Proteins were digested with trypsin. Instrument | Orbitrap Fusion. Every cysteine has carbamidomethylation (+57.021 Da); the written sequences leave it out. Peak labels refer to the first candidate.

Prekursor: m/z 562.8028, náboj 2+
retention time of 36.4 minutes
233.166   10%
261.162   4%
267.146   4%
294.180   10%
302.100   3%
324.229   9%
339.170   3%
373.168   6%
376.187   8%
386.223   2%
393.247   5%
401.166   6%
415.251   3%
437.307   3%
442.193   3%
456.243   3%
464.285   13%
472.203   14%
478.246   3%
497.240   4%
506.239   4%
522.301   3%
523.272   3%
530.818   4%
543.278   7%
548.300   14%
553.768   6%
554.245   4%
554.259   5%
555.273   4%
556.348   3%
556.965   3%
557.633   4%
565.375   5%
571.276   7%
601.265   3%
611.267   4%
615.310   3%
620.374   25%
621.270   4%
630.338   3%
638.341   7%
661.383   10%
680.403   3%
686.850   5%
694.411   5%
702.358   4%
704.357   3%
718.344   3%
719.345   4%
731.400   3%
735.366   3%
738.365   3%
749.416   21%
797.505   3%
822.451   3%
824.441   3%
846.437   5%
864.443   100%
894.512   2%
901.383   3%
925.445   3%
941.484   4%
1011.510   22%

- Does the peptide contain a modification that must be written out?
  Nope.

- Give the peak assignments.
  * 233.17 = a2
* 261.16 = b2
* 294.18 = y2
* 376.19 = b3
* 393.25 = y3
* 401.17 = int. DEGV
* 464.29 = y4
* 620.37 = y6
* 731.40 = y7-18
* 749.42 = y7
* 846.44 = y8-18
* 864.44 = y8
* 1011.51 = y9

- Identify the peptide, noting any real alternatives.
  LFDEGVAVFK, probability 0.99

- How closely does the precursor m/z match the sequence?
  Theoretical m/z 562.8030; mass error -0.3 ppm.

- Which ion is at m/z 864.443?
  The ion y8 gives the peak at m/z 864.443; it corresponds to the last 8 residues (DEGVAVFK), charge 1+.

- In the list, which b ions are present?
  b2 and b3.